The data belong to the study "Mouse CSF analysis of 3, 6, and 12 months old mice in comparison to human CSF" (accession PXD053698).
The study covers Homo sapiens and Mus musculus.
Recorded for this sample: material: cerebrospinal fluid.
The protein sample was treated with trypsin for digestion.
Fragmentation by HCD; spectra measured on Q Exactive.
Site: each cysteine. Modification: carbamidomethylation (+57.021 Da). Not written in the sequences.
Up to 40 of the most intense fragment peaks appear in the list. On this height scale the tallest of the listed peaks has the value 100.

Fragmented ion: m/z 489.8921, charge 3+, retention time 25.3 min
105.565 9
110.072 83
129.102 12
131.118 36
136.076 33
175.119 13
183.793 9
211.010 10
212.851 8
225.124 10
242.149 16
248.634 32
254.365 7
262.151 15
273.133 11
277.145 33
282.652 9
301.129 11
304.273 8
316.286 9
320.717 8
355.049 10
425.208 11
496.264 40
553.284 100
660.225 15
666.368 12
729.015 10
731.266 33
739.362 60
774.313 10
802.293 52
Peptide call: HYDEDAAIGPHSR 0.99
Chemical formula: C62H90N20O22
Mass error: +0.4 ppm
Backbone bonds with an ion: 8 of 12
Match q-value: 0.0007
From protein: Augurin (Ecrg4, Q99LS0)
Position in protein: 122-134
Organism: Mus musculus
Order taken from the database: H1-Y2, D3-D5, P10-H11
Annotated peaks:
H immonium: 110.072
Y immonium: 136.076
y1: 175.119
int AIG: 242.149
y4^2: 248.634
y2: 262.151
a2: 273.133
y5^2: 277.145
b2: 301.129
y4: 496.264
y5: 553.284
b5: 660.225
y6: 666.368
b6: 731.266
b7: 802.293